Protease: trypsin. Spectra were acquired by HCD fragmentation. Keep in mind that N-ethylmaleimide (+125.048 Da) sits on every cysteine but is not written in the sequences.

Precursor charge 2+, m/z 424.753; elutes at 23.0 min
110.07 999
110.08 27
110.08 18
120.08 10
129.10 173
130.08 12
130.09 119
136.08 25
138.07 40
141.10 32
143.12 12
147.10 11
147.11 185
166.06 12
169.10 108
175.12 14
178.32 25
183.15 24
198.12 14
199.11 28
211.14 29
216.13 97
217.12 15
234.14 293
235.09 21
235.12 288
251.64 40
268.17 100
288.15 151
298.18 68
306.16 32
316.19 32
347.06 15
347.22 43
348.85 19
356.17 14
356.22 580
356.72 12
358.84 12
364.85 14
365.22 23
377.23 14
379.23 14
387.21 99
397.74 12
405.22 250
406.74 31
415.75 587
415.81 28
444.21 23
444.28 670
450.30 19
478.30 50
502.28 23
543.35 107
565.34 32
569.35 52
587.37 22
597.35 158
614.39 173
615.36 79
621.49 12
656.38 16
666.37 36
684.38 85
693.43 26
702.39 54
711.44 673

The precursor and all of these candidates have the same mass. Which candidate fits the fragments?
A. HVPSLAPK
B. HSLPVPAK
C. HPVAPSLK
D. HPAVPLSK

Candidate D.

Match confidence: 99%
Ions assigned: 110.07 is imm(H), 129.10 is y1-H2O+, 130.09 is y1-NH3+, 141.10 is PA-CO internal, 147.11 is y1+, 169.10 is PA internal, 183.15 is PL-CO internal, 211.14 is PL internal, 216.13 is y2-H2O+, 217.12 is y2-NH3+, 234.14 is y2+, 235.12 is b2+, 251.64 is b5++, 268.17 is PAV internal, 288.15 is b3-H2O+, 298.18 is PLS internal, 306.16 is b3+, 347.22 is y3+, 356.22 is y7++, 365.22 is PAVP internal, 377.23 is a4+, 387.21 is b4-H2O+, 405.22 is b4+, 415.75 is precursor-H2O++, 444.28 is y4+, 478.30 is PAVPL internal, 502.28 is b5+, 543.35 is y5+, 565.34 is PAVPLS internal, 587.37 is a6+, 597.35 is b6-H2O+, 614.39 is y6+, 615.36 is b6+, 684.38 is b7-H2O+, 693.43 is y7-H2O+, 702.39 is b7+, 711.44 is y7+